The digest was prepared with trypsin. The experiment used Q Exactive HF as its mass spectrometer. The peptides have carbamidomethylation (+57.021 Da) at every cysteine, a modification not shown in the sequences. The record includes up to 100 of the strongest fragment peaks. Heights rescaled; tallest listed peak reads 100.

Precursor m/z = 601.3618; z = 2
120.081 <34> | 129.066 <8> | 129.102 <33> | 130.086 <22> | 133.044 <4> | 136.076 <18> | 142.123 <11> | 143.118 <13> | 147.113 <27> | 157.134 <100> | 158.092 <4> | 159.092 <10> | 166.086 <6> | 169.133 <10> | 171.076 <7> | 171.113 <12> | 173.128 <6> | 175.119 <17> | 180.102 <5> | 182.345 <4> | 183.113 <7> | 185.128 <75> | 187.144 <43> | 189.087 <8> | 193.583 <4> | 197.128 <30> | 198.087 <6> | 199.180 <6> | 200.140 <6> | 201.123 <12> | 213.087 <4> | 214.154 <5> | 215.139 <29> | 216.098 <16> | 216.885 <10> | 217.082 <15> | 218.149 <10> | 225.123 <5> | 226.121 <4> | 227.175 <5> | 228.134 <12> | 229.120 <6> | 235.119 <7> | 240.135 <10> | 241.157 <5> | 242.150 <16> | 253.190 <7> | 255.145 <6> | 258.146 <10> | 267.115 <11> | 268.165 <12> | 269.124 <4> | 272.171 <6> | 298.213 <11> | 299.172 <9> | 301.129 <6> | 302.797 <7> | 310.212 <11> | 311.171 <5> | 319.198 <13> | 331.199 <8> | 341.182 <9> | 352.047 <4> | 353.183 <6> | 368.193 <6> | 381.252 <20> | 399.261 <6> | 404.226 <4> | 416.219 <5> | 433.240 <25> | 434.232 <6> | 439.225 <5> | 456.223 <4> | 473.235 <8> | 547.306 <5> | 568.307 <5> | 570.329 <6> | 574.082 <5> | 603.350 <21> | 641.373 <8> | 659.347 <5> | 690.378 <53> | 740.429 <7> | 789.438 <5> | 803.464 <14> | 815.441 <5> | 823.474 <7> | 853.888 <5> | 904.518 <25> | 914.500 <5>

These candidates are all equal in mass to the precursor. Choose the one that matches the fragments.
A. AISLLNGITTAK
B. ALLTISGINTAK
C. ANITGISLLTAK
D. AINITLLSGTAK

B.

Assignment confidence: 99%
Marked peaks:
| m/z | ion |
|---|---|
| 157.134 | a2 |
| 185.128 | b2 |
| 690.378 | y7 |
| 129.102 | y1-18 |
| 147.113 | y1 |
| 433.240 | y4 |
| 904.518 | y9 |
| 130.086 | y1-17 |
| 603.350 | y6 |
| 381.252 | b4-18 |
| 803.464 | y8 |
| 319.198 | y3 |
| 201.123 | y2-17 |
| 298.213 | b3 |
| 240.135 | int(ISG-18) |
| 218.149 | y2 |
| 258.146 | int(ISG) |
| 399.261 | b4 |
| 200.140 | y2-18 |
| 416.219 | y4-17 |